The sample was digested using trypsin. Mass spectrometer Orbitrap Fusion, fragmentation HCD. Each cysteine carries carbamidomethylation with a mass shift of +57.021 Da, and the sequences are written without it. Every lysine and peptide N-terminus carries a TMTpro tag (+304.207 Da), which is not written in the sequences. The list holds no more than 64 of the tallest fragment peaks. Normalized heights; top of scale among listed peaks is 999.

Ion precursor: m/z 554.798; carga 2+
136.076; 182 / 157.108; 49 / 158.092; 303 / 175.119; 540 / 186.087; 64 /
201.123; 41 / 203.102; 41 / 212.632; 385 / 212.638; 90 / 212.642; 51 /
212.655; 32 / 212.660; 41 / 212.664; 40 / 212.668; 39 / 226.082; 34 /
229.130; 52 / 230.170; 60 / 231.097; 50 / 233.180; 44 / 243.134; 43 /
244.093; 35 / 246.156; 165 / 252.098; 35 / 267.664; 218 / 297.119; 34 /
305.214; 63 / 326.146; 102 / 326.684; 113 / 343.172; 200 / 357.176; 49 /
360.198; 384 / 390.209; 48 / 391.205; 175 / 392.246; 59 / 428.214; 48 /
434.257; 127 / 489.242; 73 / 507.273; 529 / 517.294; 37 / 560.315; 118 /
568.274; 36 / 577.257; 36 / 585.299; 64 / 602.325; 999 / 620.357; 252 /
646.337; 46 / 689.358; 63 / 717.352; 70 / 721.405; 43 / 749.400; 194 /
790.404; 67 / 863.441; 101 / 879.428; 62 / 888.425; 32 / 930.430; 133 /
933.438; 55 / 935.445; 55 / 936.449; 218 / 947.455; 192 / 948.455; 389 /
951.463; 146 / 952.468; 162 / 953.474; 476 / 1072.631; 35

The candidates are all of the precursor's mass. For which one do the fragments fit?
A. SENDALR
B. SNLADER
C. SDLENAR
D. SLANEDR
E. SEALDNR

Answer: C
Matching the b and y ions to the spectrum gives 3 for A, 3 for B, 11 for C, 3 for D and 3 for E.

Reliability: firm
Peak assignments: 157.11 y1-H2O, 158.09 y1-NH3, 175.12 y1, 186.09 internal-NA, 226.08 internal-EN-H2O, 229.13 y2-NH3, 243.13 internal-LE, 244.09 internal-EN, 246.16 y2, 305.21 cleaved tag, 343.17 y3-NH3, 357.18 internal-LEN, 360.20 y3, 392.25 b1, 428.21 internal-LENA, 489.24 y4, 507.27 b2, 585.30 y5-NH3, 602.33 y5, 620.36 b3, 717.35 y6, 721.41 a4, 749.40 b4, 863.44 b5